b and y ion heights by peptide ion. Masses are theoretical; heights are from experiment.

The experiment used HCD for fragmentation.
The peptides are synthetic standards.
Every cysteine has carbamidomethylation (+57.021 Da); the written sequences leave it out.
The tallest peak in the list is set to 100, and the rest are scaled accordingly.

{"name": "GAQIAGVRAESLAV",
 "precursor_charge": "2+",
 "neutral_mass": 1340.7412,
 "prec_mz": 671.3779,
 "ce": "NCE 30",
 "peak_mz": [118.086,129.066,189.123,257.124,370.208,441.246,477.262,498.267,520.778,577.320,597.336,612.838,745.420,753.437,824.474,844.489,901.510,953.516,972.547,1040.548,1153.632,1224.670],
 "RelativeIntensity": [32.0,6.0,91.0,22.0,41.0,20.0,19.0,10.0,86.0,17.0,7.0,10.0,26.0,11.0,8.0,16.0,100.0,38.0,87.0,74.0,62.0,27.0],
 "ann": ["y1+","b2+","y2+","b3+","b4+","b5+","b10++","b6+","b11++","b12++","b7+","b13++","y7+","b8+","b9+","y8+","y9+","b10+","y10+","b11+","b12+","b13+"]}

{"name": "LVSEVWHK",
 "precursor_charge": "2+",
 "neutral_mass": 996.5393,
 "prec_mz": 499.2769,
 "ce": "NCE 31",
 "peak_mz": [147.113,213.160,284.172,300.192,393.201,429.234,442.735,470.251,569.319,698.362,785.394,884.462],
 "RelativeIntensity": [8.0,24.0,17.0,2.0,10.0,2.0,9.0,11.0,10.0,6.0,100.0,11.0],
 "ann": ["y1+","b2+","y2+","b3+","y6++","b4+","y7++","y3+","y4+","y5+","y6+","y7+"]}

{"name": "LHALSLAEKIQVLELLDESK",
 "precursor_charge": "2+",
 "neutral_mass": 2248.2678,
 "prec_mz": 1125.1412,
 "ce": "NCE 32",
 "peak_mz": [147.113,234.145,251.150,322.187,363.187,435.271,478.214,522.303,591.298,635.388,704.383,706.425,773.454,829.996,833.425,835.467,946.509,963.562,964.551,1000.070,1008.572,1045.578,1068.599,1076.646,1173.636,1204.705,1286.720,1303.773,1414.815,1416.857,1543.858,1545.900,1614.895,1658.984,1727.979,1815.011,1928.095],
 "RelativeIntensity": [7.1,14.3,78.6,100.0,14.3,32.2,35.7,17.9,28.6,28.6,25.0,28.6,21.4,17.9,21.4,35.7,28.6,10.7,7.1,32.2,7.1,10.7,21.4,25.0,28.6,17.9,25.0,17.9,25.0,10.7,28.6,21.4,35.7,10.7,10.7,17.9,10.7],
 "ann": ["y1+","y2+","b2+","b3+","y3+","b4+","y4+","b5+","y5+","b6+","y6+","b7+","b14++","b15++","y7+","b8+","y8+","b9+","y17++","y18++","b18++","y9+","y19++","b10+","y10+","b11+","y11+","b12+","y12+","b13+","y13+","b14+","y14+","b15+","y15+","y16+","y17+"]}

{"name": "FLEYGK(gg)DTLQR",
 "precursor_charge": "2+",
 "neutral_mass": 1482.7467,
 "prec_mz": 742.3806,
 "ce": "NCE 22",
 "peak_mz": [175.119,261.160,303.178,390.202,416.262,437.741,466.251,517.309,547.783,553.266,610.287,612.304,632.336,668.846,852.425,874.474,931.496,967.452,1068.500,1094.559,1181.584,1223.601,1309.642],
 "RelativeIntensity": [17.0,55.0,17.0,63.0,10.0,2.0,5.0,21.0,35.0,19.0,6.0,100.0,30.0,28.0,19.0,17.0,84.0,13.0,5.0,83.0,9.0,53.0,12.0],
 "ann": ["y1+","b2+","y2+","b3+","y3+","y6++","y7++","y4+","y8++","b4+","b5+","y9++","y5+","y10++","b6+","y6+","y7+","b7+","b8+","y8+","b9+","y9+","b10+"]}

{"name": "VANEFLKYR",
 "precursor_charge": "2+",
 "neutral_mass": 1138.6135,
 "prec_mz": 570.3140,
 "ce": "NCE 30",
 "peak_mz": [171.113,175.119,285.156,338.182,363.719,414.198,428.240,466.277,485.261,520.780,579.361,674.351,726.430,855.472,965.509,969.515,1040.552],
 "RelativeIntensity": [31.0,29.0,18.0,25.0,5.0,13.0,8.0,28.0,86.0,100.0,37.0,3.0,62.0,30.0,3.0,64.0,22.0],
 "ann": ["b2+","y1+","b3+","y2+","y5++","b4+","y6++","y3+","y7++","y8++","y4+","b6+","y5+","y6+","b8+","y7+","y8+"]}

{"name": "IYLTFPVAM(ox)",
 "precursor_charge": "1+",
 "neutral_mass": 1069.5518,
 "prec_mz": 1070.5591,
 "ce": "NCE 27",
 "peak_mz": [166.053,237.090,277.155,336.159,390.239,433.212,491.286,580.280,638.355,681.328,794.412,834.476,905.513],
 "RelativeIntensity": [1.0,15.0,6.0,1.0,3.0,100.0,4.0,18.0,4.0,3.0,2.0,1.0,1.0],
 "ann": ["y1+","y2+","b2+","y3+","b3+","y4+","b4+","y5+","b5+","y6+","y7+","b7+","b8+"]}